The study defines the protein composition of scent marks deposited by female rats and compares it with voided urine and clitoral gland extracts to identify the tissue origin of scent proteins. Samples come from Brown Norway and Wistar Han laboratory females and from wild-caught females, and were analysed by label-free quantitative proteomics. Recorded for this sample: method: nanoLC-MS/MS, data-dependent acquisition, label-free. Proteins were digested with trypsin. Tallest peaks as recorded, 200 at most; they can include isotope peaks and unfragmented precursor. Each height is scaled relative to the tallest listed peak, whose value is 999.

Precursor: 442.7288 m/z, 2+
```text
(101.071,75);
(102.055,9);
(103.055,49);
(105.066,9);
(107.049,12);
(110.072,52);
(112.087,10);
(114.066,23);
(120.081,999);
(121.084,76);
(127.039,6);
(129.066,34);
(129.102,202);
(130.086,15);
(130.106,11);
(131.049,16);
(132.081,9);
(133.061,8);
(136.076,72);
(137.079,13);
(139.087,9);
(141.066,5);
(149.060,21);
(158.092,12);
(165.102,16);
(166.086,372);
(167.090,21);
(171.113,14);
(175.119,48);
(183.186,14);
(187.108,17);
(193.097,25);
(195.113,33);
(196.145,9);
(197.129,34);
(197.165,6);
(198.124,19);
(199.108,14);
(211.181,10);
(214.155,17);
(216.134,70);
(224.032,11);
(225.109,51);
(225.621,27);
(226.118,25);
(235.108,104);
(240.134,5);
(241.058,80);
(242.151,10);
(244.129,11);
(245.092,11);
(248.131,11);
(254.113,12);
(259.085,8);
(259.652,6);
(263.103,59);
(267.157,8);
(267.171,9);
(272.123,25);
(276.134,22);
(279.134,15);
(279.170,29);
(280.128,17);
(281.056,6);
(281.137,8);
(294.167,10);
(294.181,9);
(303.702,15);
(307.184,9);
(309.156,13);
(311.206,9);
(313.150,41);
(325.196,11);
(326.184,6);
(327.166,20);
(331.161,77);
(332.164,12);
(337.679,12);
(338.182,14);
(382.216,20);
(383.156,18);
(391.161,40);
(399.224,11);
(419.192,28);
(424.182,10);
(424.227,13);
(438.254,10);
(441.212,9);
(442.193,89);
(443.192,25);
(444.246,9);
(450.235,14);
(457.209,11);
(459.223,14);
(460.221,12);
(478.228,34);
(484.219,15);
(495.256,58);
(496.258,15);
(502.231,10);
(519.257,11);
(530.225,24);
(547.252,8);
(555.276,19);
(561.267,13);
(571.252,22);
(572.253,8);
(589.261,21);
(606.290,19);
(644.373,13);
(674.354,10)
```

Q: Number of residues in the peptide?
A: Residue count: 7.

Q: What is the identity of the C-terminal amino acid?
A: Phenylalanine, F.

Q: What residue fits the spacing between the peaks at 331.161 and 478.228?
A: Between the peaks lies a gap of 147.067, matching phenylalanine (F), for which the residue mass is 147.068.

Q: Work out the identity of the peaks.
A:
ion	m/z
y1 +F	166.086
y2 +L	279.170
b2 +SK	216.134
b3 +D	331.161
b4 +F	478.228
b5 +Q	606.290
b2-H2O	198.124
b2-NH3	199.108
b3-H2O	313.150
b5-NH3	589.261
a4	450.235
internal QL-CO	214.155
internal DF-CO	235.108
internal QL	242.151
internal KD	244.129
internal DF	263.103
internal FQ	276.134
internal DFQ	391.161
internal KDFQ	519.257
imm Q	101.071
imm F	120.081
imm F M+1	121.084
y1 M+1	167.090
b3 M+1	332.164

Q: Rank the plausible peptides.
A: {"SKDFQLF": "95%"}

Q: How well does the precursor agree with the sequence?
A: Taking 442.7293 as the calculated m/z, the error equals -1.0 ppm.

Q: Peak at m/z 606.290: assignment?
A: m/z 606.290 is b5: the first 5 residues (SKDFQ), charge 1+.

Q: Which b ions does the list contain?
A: b2, b3, b4 and b5.